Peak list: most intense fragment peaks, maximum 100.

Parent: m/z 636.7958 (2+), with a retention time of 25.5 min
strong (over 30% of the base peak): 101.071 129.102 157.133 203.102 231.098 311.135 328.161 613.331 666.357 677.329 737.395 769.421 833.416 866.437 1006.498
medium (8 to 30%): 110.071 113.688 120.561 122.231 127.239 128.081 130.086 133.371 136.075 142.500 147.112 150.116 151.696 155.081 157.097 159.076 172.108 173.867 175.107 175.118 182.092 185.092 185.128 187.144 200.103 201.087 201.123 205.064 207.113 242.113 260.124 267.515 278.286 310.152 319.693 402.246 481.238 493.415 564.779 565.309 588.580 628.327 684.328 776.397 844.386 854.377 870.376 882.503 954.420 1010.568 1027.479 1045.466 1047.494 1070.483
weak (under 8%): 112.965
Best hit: TTGM(+15.99)EATLNYR, high
Modified residues: oxidation on M4; Elemental formula: C52H85N15O20S; Calculated monoisotopic mass: 1271.5816 Da; Mass error: -3.6 ppm; Backbone bonds with an ion: 7 of 10; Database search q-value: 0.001; Residues whose order the peaks leave open: L8-Y10
Peak identities: imm(Y) 136.075, a2 175.107, y1 175.118, b2-H2O 185.092, b2 203.102, b3-H2O 242.113, b3 260.124, y4 565.309, y5 666.357, y6 737.395, y7 866.437, y9-CH4SO 1006.498, y9 1070.483
Probably mixed in: QAQIGVPTM(+15.99)NAK, charge 2, m/z 637.33; its peaks: y1 147.112, b2 200.103, b3 328.161, y6 677.329, y7 776.397, y8 833.416

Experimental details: Sample source (organism): Prevotella intermedia ATCC 25611 = DSM 20706. Conditions of this sample: strain: ATCC 25611; medium: brain-heart infusion and tryptic soy broth with hemin, vitamin K and cysteine; time: 24 h growth. enzyme=trypsin. The experiment used Orbitrap Fusion Lumos as its mass spectrometer.